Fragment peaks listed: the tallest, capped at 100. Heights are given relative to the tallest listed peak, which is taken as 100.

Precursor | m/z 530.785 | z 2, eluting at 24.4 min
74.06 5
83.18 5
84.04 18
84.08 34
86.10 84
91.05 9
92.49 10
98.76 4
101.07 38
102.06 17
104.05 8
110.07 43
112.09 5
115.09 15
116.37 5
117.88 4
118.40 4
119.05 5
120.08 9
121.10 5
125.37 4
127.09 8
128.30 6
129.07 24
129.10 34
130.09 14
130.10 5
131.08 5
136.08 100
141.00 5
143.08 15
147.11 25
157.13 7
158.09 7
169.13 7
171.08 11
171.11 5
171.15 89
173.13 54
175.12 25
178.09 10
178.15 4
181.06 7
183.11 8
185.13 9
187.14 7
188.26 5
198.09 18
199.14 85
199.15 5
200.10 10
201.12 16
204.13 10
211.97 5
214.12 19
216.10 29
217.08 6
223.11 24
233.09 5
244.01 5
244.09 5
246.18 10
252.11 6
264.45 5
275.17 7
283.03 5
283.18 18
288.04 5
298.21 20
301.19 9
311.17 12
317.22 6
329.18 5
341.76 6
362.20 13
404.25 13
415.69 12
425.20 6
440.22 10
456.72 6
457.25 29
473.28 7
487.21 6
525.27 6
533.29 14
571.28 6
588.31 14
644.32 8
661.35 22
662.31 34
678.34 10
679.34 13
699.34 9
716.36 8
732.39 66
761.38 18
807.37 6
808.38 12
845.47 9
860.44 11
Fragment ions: 147.11 is y_1 +K, 246.18 is y_2 +V, 317.22 is y_3 +A, 404.25 is y_4 +S, 533.29 is y_5 +E, 661.35 is y_6 +Q, 732.39 is y_7 +A, 845.47 is y_8 +L, 129.07 is b_2 +GA, 216.10 is b_3 +S, 329.18 is b_4 +L, 129.10 is y_1-H2O, 130.09 is y_1-NH3, 644.32 is y_6-NH3, 198.09 is b_3-H2O, 311.17 is b_4-H2O, 101.07 is a_2, 301.19 is a_4, 84.04 is immonium E-H2O, 84.08 is immonium K-NH3, 86.10 is immonium L/I, 102.06 is immonium E
Match: GASLAQESAVK
Match probability: 99%
Modifications: none
Formula: C44H77N13O17
Source protein: tRNA (cytosine(34)-C(5))-methyltransferase (NSUN2, A0A671UYM9)
Position in protein: 487-497
Neutral mass: 1059.555 Da
Residues whose order the peaks leave open: G1-A2

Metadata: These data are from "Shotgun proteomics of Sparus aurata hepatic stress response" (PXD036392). The sample was taken from Sparus aurata. Sample conditions: material: liver; trial: net handling; time: 45 days. Peptides were produced with trypsin as the protease. Instrument | Q Exactive.